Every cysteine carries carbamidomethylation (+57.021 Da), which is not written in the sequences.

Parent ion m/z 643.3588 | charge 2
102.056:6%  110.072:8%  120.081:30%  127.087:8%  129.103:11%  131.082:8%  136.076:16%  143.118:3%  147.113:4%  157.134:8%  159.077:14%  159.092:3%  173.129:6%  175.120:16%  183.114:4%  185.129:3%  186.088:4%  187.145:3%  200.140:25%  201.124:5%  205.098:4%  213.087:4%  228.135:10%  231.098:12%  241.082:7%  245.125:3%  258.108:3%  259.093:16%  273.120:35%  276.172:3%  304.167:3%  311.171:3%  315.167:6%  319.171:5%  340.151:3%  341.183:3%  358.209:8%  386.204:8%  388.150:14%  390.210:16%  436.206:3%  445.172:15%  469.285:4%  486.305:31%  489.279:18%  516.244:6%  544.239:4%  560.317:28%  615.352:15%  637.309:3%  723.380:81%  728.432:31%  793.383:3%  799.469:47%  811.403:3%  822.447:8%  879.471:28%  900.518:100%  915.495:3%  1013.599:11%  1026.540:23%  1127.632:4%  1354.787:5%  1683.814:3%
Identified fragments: 102.056 = immonium E; 131.082 = a2; 157.134 = internal-AL-28; 159.077 = b2; 175.120 = y1; 185.129 = internal-AL; 186.088 = internal-AN; 200.140 = internal-NI-28; 228.135 = internal-NI; 245.125 = a3; 273.120 = b3; 358.209 = a4; 386.204 = b4; 486.305 = y4; 615.352 = y5; 728.432 = y6; 799.469 = y7; 900.518 = y8; 1013.599 = y9
Top hit: SANITALEPTIR - very strong
PTMs: none; Calculated mass: 1284.7038 Da; Matched intensity: 47%; Bond coverage: 8 of 11; From protein: Uncharacterized protein (HWQ14_13480, A0A7H8UFJ9); Location: 43-54; Species: Enterobacter cloacae; Order taken from the database: S1-A2, P9-I11

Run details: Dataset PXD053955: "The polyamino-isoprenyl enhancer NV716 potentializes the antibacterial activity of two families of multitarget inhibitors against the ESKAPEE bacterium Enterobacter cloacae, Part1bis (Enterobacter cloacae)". Sample source (organism): Enterobacter cloacae. Experimental condition: strain: ATCC 23355; material: cell lysate; extract: streptavidin enrichment of click-labelled proteins. Protease: trypsin. Instrument = Q Exactive Plus. Peaks come from MaxQuant's processed lists, in which most multiply charged fragments are given as 1+.